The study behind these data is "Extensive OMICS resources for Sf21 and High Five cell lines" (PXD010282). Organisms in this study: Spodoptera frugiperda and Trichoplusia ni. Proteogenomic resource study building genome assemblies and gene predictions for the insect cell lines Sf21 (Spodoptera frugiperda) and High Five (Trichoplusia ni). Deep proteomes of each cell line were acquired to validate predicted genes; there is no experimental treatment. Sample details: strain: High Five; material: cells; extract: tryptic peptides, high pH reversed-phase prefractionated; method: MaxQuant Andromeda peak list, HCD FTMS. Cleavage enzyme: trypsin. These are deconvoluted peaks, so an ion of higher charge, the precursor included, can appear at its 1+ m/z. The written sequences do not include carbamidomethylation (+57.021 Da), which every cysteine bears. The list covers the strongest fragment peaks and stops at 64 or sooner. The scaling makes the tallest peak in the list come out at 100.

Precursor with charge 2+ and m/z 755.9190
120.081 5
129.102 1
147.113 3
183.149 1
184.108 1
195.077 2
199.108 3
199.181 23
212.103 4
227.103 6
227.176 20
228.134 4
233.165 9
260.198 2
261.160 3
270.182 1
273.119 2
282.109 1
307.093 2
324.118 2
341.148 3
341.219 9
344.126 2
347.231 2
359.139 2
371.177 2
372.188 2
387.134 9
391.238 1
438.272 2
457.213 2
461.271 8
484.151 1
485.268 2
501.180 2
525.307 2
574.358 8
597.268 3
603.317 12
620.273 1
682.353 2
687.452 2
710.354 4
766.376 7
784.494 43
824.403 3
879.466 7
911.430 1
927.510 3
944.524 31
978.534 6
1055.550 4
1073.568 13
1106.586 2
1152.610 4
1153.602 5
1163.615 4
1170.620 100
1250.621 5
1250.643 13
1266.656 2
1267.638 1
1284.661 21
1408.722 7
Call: ILNPECPLLNSLK (prob. 0.99)
Modified residues: only the fixed ones | Formula: C67H115N17O20S | Calculated mass: 1509.8225 Da | Mass error: +0.6 ppm | Intensity explained: 76% | Cleavages seen: 11 of 12 | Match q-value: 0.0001 | Species: Trichoplusia ni | Neutral mass: 1509.823 Da | Residues whose order the peaks leave open: none
Fragment matches:
147.11,y1
260.20,y2
347.23,y3
461.27,y4
574.36,y5
784.49,y7
944.52,y8
1073.57,y9
1170.62,y10
1284.66,y11
227.18,b2
341.22,b3
438.27,b4
824.40,b7
129.10,y1-H2O
1055.55,y9-H2O
1152.61,y10-H2O
1153.60,y10-NH3
1266.66,y11-H2O
1267.64,y11-NH3
199.18,a2
184.11,int NP-CO
199.11,int PE-CO
212.10,int NP
227.10,int PE
228.13,int LN
341.15,int NPE
371.18,int CPL
387.13,int PEC
501.18,int NPEC
525.31,int PLLNS
597.27,int PECPL
710.35,int PECPLL